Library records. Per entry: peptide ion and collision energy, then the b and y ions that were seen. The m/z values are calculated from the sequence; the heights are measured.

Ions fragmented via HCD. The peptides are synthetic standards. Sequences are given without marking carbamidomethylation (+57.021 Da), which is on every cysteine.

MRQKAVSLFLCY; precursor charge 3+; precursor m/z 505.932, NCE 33
(182.081,100) = y(1)
(288.149,5) = b(2)
(342.112,43) = y(2)
(357.708,8) = b(6)++
(401.224,3) = b(7)++
(416.207,3) = b(3)
(457.766,27) = b(8)++
(531.300,34) = b(9)++
(544.302,11) = b(4)
(587.842,9) = b(10)++
(615.340,17) = b(5)
(714.408,27) = b(6)
(801.440,9) = b(7)
(914.524,18) = b(8)
(1061.592,15) = b(9)
(1174.677,4) = b(10)

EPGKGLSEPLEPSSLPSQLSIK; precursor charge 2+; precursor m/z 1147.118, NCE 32
(147.113,9) = y(1)
(227.103,3) = b(2)
(260.197,8) = y(2)
(347.229,21) = y(3)
(412.219,4) = b(4)
(460.313,12) = y(4)
(469.241,7) = b(5)
(582.325,15) = b(6)
(588.372,6) = y(5)
(669.357,16) = b(7)
(675.404,5) = y(6)
(748.422,3) = y(14)++
(772.456,100) = y(7)
(798.399,21) = b(8)
(853.436,3) = b(17)++
(885.540,10) = y(8)
(895.452,2) = b(9)
(972.572,9) = y(9)
(1005.560,3) = y(19)++
(1008.536,11) = b(10)
(1017.523,1) = b(20)++
(1034.070,5) = y(20)++
(1059.604,4) = y(10)
(1082.597,11) = y(21)++
(1137.579,21) = b(11)
(1156.657,94) = y(11)
(1285.700,13) = y(12)
(1398.784,3) = y(13)
(1495.837,61) = y(14)
(1521.780,7) = b(15)
(1624.879,7) = y(15)
(1711.911,12) = y(16)
(1947.007,1) = b(19)

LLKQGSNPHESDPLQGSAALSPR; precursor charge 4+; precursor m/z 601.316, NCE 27
(227.175,7) = b(2)
(236.648,2) = y(4)++
(272.166,8) = y(5)++
(272.172,8) = y(2)
(307.685,4) = y(6)++
(351.201,4) = y(7)++
(359.204,35) = y(3)
(436.218,7) = b(12)+++
(443.741,10) = y(9)++
(468.569,14) = b(13)+++
(472.288,51) = y(4)
(483.329,2) = b(4)
(506.263,5) = b(14)+++
(543.325,68) = y(5)
(548.950,16) = b(15)+++
(567.957,20) = b(16)+++
(596.309,3) = b(11)++
(596.967,3) = b(17)+++
(614.362,37) = y(6)
(620.646,3) = b(18)+++
(644.325,3) = b(19)+++
(653.823,86) = b(12)++
(701.394,16) = y(7)
(702.349,92) = b(13)++
(758.416,71) = y(8)
(758.891,100) = b(14)++
(822.921,17) = b(15)++
(851.431,16) = b(16)++
(886.474,33) = y(9)
(894.947,5) = b(17)++
(930.466,5) = b(18)++
(965.984,6) = b(19)++
(1306.639,3) = b(12)

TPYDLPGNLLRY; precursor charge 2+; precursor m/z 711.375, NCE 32
(182.081,1) = y(1)
(199.108,9) = b(2)
(338.182,2) = y(2)
(362.171,4) = b(3)
(416.737,4) = y(7)++
(451.266,2) = y(3)
(473.279,1) = y(8)++
(477.198,26) = b(4)
(564.350,1) = y(4)
(590.282,7) = b(5)
(620.838,1) = b(11)++
(660.851,6) = y(11)++
(678.393,1) = y(5)
(735.415,7) = y(6)
(832.468,100) = y(7)
(945.552,20) = y(8)
(971.483,1) = b(9)
(1060.579,23) = y(9)
(1223.642,17) = y(10)
(1320.695,2) = y(11)

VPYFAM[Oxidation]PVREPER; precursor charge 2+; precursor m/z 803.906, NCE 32
(175.119,94) = y(1)
(197.128,23) = b(2)
(360.192,21) = b(3)
(401.214,100) = y(3)
(441.743,9) = y(7)++
(507.260,15) = b(4)
(530.257,10) = y(4)
(578.297,11) = b(5)
(754.372,15) = y(12)++
(785.426,4) = y(6)
(882.479,16) = y(7)
(1206.598,19) = b(10)
(1432.693,10) = b(12)